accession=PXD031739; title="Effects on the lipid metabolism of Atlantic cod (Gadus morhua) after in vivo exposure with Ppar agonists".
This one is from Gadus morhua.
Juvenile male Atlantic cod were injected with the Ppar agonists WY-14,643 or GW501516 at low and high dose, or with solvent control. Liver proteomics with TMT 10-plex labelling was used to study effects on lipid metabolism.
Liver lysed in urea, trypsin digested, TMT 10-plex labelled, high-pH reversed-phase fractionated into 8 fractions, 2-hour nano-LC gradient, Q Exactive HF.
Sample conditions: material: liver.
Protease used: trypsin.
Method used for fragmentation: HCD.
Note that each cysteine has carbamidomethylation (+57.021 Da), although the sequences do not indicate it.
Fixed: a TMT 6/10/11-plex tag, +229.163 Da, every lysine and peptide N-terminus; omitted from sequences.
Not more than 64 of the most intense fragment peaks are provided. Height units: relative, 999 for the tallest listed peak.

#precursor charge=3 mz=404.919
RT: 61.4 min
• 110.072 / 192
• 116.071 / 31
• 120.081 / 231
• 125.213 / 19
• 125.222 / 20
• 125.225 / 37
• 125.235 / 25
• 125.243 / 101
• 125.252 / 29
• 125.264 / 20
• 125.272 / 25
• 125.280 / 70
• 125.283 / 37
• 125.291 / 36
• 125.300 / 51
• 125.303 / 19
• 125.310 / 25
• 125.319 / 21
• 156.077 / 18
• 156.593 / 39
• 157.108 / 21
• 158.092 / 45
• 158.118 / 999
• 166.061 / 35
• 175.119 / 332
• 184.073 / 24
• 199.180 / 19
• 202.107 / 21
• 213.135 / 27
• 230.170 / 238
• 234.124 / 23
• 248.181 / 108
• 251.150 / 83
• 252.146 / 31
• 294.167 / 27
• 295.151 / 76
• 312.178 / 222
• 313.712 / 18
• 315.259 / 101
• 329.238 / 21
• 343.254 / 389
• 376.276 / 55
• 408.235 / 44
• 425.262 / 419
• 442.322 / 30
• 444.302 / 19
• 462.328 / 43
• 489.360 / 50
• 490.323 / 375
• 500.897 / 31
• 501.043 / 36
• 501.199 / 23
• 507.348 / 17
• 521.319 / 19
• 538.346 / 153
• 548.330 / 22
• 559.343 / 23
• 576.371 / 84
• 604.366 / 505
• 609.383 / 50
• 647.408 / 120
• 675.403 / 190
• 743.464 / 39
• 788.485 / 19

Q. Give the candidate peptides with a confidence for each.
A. LFNALLHR 99%

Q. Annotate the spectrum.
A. y1 175.12, y2 312.18, y2^2+ 156.59, y3 425.26, y3^2+ 213.14, y4 538.35, y5 609.38, b1 343.25, b2 490.32, b3 604.37, b4 675.40, b5 788.49, y1-H2O 157.11, y1-NH3 158.09, y2-H2O 294.17, y2-NH3 295.15, y3-NH3 408.24, y4-NH3 521.32, a1 315.26, a2 462.33, a3 576.37, a4 647.41, int LH 251.15, Imm-H 110.07, Imm-F 120.08, whole tag 230.17

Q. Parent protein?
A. Microtubule actin crosslinking factor 1 (A0A8C4YWP3), residues 426 to 433 (other genes whose proteins hold it: 1).